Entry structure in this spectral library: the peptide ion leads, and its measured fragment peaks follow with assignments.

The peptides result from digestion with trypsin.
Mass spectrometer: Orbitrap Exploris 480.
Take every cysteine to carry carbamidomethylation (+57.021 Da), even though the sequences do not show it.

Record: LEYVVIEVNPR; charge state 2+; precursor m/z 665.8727
mass_to_charge=110.071 RelativeIntensity=14
mass_to_charge=120.081 RelativeIntensity=33
mass_to_charge=129.102 RelativeIntensity=25
mass_to_charge=130.086 RelativeIntensity=7
mass_to_charge=136.076 RelativeIntensity=41 annotation=imm(Y)
mass_to_charge=143.118 RelativeIntensity=5
mass_to_charge=147.113 RelativeIntensity=18
mass_to_charge=155.081 RelativeIntensity=4
mass_to_charge=157.133 RelativeIntensity=4
mass_to_charge=171.113 RelativeIntensity=5
mass_to_charge=175.119 RelativeIntensity=14 annotation=y1
mass_to_charge=185.129 RelativeIntensity=7
mass_to_charge=185.165 RelativeIntensity=4
mass_to_charge=197.129 RelativeIntensity=6
mass_to_charge=201.124 RelativeIntensity=8
mass_to_charge=207.113 RelativeIntensity=21
mass_to_charge=209.140 RelativeIntensity=11
mass_to_charge=213.160 RelativeIntensity=5
mass_to_charge=215.139 RelativeIntensity=22 annotation=a2
mass_to_charge=217.082 RelativeIntensity=4
mass_to_charge=217.098 RelativeIntensity=4
mass_to_charge=219.149 RelativeIntensity=6
mass_to_charge=226.119 RelativeIntensity=7
mass_to_charge=229.119 RelativeIntensity=5
mass_to_charge=232.141 RelativeIntensity=4
mass_to_charge=235.108 RelativeIntensity=46
mass_to_charge=235.144 RelativeIntensity=18
mass_to_charge=237.135 RelativeIntensity=9
mass_to_charge=242.150 RelativeIntensity=25
mass_to_charge=243.113 RelativeIntensity=7
mass_to_charge=243.134 RelativeIntensity=43 annotation=b2
mass_to_charge=247.144 RelativeIntensity=5
mass_to_charge=260.107 RelativeIntensity=5
mass_to_charge=261.124 RelativeIntensity=11
mass_to_charge=263.140 RelativeIntensity=12
mass_to_charge=272.173 RelativeIntensity=6 annotation=y2
mass_to_charge=273.124 RelativeIntensity=7
mass_to_charge=276.171 RelativeIntensity=5
mass_to_charge=277.154 RelativeIntensity=4
mass_to_charge=288.135 RelativeIntensity=7
mass_to_charge=293.113 RelativeIntensity=5
mass_to_charge=294.182 RelativeIntensity=40
mass_to_charge=297.193 RelativeIntensity=15
mass_to_charge=314.151 RelativeIntensity=8
mass_to_charge=317.175 RelativeIntensity=5
mass_to_charge=334.176 RelativeIntensity=30
mass_to_charge=342.202 RelativeIntensity=4 annotation=internal VIE
mass_to_charge=345.196 RelativeIntensity=10
mass_to_charge=360.192 RelativeIntensity=5
mass_to_charge=362.207 RelativeIntensity=4 annotation=internal YVV
mass_to_charge=372.193 RelativeIntensity=4
mass_to_charge=373.191 RelativeIntensity=14
mass_to_charge=379.180 RelativeIntensity=4
mass_to_charge=386.214 RelativeIntensity=4 annotation=y3
mass_to_charge=392.181 RelativeIntensity=5 annotation=internal EYV
mass_to_charge=405.213 RelativeIntensity=4
mass_to_charge=406.197 RelativeIntensity=25 annotation=b3
mass_to_charge=407.175 RelativeIntensity=10
mass_to_charge=425.222 RelativeIntensity=7
mass_to_charge=477.273 RelativeIntensity=7 annotation=a4
mass_to_charge=482.243 RelativeIntensity=30
mass_to_charge=485.284 RelativeIntensity=15 annotation=y4
mass_to_charge=492.264 RelativeIntensity=10
mass_to_charge=497.312 RelativeIntensity=5
mass_to_charge=505.266 RelativeIntensity=10 annotation=b4
mass_to_charge=509.283 RelativeIntensity=5
mass_to_charge=520.259 RelativeIntensity=5
mass_to_charge=553.281 RelativeIntensity=20
mass_to_charge=579.327 RelativeIntensity=5
mass_to_charge=581.269 RelativeIntensity=4
mass_to_charge=584.281 RelativeIntensity=3
mass_to_charge=614.326 RelativeIntensity=31 annotation=y5
mass_to_charge=673.391 RelativeIntensity=6
mass_to_charge=684.406 RelativeIntensity=9
mass_to_charge=696.424 RelativeIntensity=4
mass_to_charge=708.368 RelativeIntensity=6
mass_to_charge=727.410 RelativeIntensity=65 annotation=y6
mass_to_charge=728.335 RelativeIntensity=9
mass_to_charge=764.361 RelativeIntensity=7
mass_to_charge=772.454 RelativeIntensity=5
mass_to_charge=782.452 RelativeIntensity=4
mass_to_charge=788.425 RelativeIntensity=4
mass_to_charge=826.478 RelativeIntensity=100 annotation=y7
mass_to_charge=867.445 RelativeIntensity=4
mass_to_charge=885.546 RelativeIntensity=7
mass_to_charge=904.497 RelativeIntensity=4
mass_to_charge=912.450 RelativeIntensity=4
mass_to_charge=916.487 RelativeIntensity=5
mass_to_charge=925.548 RelativeIntensity=40 annotation=y8
mass_to_charge=934.468 RelativeIntensity=4
mass_to_charge=935.466 RelativeIntensity=6
mass_to_charge=955.544 RelativeIntensity=5
mass_to_charge=969.483 RelativeIntensity=6
mass_to_charge=1013.545 RelativeIntensity=15
mass_to_charge=1066.538 RelativeIntensity=5
mass_to_charge=1067.532 RelativeIntensity=8
mass_to_charge=1082.541 RelativeIntensity=10
mass_to_charge=1088.610 RelativeIntensity=47 annotation=y9
mass_to_charge=1093.618 RelativeIntensity=8
mass_to_charge=1217.658 RelativeIntensity=4 annotation=y10
P(correct): 0.99

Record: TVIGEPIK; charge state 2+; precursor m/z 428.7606
mass_to_charge=110.071 RelativeIntensity=3
mass_to_charge=120.081 RelativeIntensity=2
mass_to_charge=128.107 RelativeIntensity=4
mass_to_charge=130.086 RelativeIntensity=3 annotation=y1-NH3
mass_to_charge=136.076 RelativeIntensity=2
mass_to_charge=147.113 RelativeIntensity=9 annotation=y1
mass_to_charge=155.118 RelativeIntensity=2
mass_to_charge=171.113 RelativeIntensity=1 annotation=internal IG
mass_to_charge=173.128 RelativeIntensity=88 annotation=a2
mass_to_charge=183.149 RelativeIntensity=8 annotation=internal PI-CO
mass_to_charge=185.165 RelativeIntensity=2
mass_to_charge=201.123 RelativeIntensity=20 annotation=b2
mass_to_charge=211.144 RelativeIntensity=6 annotation=internal PI
mass_to_charge=227.103 RelativeIntensity=2 annotation=internal EP
mass_to_charge=257.197 RelativeIntensity=11
mass_to_charge=260.197 RelativeIntensity=4 annotation=y2
mass_to_charge=284.124 RelativeIntensity=5 annotation=internal GEP
mass_to_charge=300.155 RelativeIntensity=3 annotation=internal IGE
mass_to_charge=310.177 RelativeIntensity=1
mass_to_charge=313.234 RelativeIntensity=2
mass_to_charge=339.239 RelativeIntensity=2 annotation=y3-H2O
mass_to_charge=349.231 RelativeIntensity=1
mass_to_charge=357.250 RelativeIntensity=40 annotation=y3
mass_to_charge=383.239 RelativeIntensity=2
mass_to_charge=384.271 RelativeIntensity=2
mass_to_charge=397.208 RelativeIntensity=6 annotation=internal IGEP
mass_to_charge=398.251 RelativeIntensity=3
mass_to_charge=400.266 RelativeIntensity=20
mass_to_charge=410.251 RelativeIntensity=6
mass_to_charge=468.282 RelativeIntensity=5 annotation=y4-H2O
mass_to_charge=482.297 RelativeIntensity=3
mass_to_charge=486.292 RelativeIntensity=3 annotation=y4
mass_to_charge=510.292 RelativeIntensity=4
mass_to_charge=520.313 RelativeIntensity=3
mass_to_charge=543.314 RelativeIntensity=33 annotation=y5
mass_to_charge=561.297 RelativeIntensity=1
mass_to_charge=595.284 RelativeIntensity=2
mass_to_charge=638.389 RelativeIntensity=1 annotation=y6-H2O
mass_to_charge=656.397 RelativeIntensity=100 annotation=y6
mass_to_charge=737.418 RelativeIntensity=1
mass_to_charge=755.466 RelativeIntensity=5 annotation=y7
P(correct): 0.99